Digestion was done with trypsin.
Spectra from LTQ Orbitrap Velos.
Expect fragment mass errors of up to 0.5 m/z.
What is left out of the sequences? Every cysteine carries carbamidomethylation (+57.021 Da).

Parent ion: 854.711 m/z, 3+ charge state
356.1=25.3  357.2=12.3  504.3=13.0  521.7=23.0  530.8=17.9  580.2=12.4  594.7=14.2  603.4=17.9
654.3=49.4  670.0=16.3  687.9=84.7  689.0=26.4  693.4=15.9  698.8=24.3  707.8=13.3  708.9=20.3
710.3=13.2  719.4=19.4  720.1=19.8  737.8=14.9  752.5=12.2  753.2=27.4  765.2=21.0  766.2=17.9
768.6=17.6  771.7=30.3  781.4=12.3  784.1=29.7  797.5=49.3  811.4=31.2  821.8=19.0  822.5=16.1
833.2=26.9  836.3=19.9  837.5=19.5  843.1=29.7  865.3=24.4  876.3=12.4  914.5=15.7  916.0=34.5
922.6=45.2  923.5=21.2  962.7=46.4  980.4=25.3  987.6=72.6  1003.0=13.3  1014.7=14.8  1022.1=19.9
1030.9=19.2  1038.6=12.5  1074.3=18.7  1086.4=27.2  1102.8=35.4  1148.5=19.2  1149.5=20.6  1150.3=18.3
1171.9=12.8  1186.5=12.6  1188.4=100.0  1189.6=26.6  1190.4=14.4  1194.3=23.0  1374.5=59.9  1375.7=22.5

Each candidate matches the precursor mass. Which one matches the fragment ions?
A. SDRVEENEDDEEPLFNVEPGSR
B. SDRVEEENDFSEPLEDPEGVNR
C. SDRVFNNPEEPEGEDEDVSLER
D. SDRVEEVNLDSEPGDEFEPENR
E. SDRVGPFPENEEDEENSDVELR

C, namely SDRVFNNPEEPEGEDEDVSLER. b and y ions that find a matching peak: 5 for A, 6 for B, 17 for C, 6 for D and 4 for E.

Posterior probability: 0.99
Marked peaks:
- 504.3: y4
- 594.7: b10^2+
- 603.4: y5
- 687.9: y12^2+
- 698.8: b12-H2O^2+
- 707.8: b12^2+
- 719.4: b6
- 752.5: y13^2+
- 833.2: b7
- 865.3: y15^2+
- 922.6: y16^2+
- 980.4: b17^2+
- 1102.8: y19^2+
- 1148.5: y10
- 1188.4: b10
- 1189.6: b10 iso1
- 1194.3: b21^2+
- 1374.5: y12